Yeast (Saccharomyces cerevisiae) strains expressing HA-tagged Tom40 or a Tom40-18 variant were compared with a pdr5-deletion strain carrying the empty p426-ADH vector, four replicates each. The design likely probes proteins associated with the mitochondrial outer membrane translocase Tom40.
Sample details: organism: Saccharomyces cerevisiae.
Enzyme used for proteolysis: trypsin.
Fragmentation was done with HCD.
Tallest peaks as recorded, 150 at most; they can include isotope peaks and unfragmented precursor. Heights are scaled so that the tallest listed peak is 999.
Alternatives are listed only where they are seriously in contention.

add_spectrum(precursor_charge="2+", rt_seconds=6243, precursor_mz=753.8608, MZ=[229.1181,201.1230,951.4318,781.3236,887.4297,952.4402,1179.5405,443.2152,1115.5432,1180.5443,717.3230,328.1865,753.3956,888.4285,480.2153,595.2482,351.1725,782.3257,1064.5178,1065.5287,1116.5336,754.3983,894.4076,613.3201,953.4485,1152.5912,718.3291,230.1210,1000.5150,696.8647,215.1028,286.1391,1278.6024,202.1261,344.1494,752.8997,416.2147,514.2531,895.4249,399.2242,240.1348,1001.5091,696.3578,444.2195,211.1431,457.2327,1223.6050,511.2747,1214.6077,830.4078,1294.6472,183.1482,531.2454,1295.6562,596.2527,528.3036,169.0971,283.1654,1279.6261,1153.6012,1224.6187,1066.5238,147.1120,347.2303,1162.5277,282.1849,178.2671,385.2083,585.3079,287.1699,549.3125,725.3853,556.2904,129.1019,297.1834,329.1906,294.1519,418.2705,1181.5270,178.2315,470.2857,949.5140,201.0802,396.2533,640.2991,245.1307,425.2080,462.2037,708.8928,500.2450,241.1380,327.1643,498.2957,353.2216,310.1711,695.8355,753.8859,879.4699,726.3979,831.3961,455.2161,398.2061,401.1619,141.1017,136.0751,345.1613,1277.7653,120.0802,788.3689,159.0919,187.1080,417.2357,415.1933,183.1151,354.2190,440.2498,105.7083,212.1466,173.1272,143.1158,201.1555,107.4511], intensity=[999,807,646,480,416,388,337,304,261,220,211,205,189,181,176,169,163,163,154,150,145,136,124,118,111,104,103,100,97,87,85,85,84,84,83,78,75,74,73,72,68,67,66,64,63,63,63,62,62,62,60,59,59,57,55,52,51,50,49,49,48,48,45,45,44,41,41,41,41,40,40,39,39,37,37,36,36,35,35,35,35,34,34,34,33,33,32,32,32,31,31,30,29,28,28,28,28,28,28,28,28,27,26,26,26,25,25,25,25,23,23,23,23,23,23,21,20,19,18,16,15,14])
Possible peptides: {"DLVDLGIWDEGM(ox)K": "99%"}
PTMs: oxidation on M12 | Theoretical neutral mass: 1505.7072 Da | Precursor mass error: -0.1 ppm | Bonds covered: 12 of 12 | Observed mass: 1505.707 Da | Residues whose order the peaks leave open: none
Fragment ions: 229.1181: b2+; 201.1230: a2+; 951.4318: y8+; 781.3236: y6+; 887.4297: y8-CH4SO+; 952.4402: y8+ iso1; 1179.5405: y10+; 443.2152: b4+; 1115.5432: y10-CH4SO+; 1180.5443: y10+ iso1; 717.3230: y6-CH4SO+; 328.1865: b3+; 888.4285: y8-CH4SO+ iso1; 480.2153: y4+; 595.2482: y5+; 351.1725: y3+; 782.3257: y6+ iso1; 1064.5178: y9+; 1065.5287: y9+ iso1; 894.4076: y7+; 613.3201: b6+; 953.4485: y8+ iso2; 718.3291: y6-CH4SO+ iso1; 230.1210: b2+ iso1; 1000.5150: y9-CH4SO+; 696.8647: y12++ iso1; 215.1028: internal VD; 286.1391: internal DLG; 1278.6024: y11+; 202.1261: a2+ iso1; 416.2147: y4-CH4SO+; 399.2242: internal DLGI; 696.3578: y12++; 444.2195: b4+ iso1; 1214.6077: y11-CH4SO+; 830.4078: y7-CH4SO+; 531.2454: y5-CH4SO+; 596.2527: y5+ iso1; 528.3036: a5+; 1066.5238: y9+ iso2; 147.1120: y1+; 1162.5277: y10-NH3+; 385.2083: internal VDLG; 556.2904: b5+; 129.1019: y1-H2O+; 329.1906: b3+ iso1; 294.1519: y2+; 425.2080: b4-H2O+; 462.2037: y4-H2O+; 310.1711: b3-H2O+; 726.3979: b7+; 159.0919: immonium W; 187.1080: internal VD-CO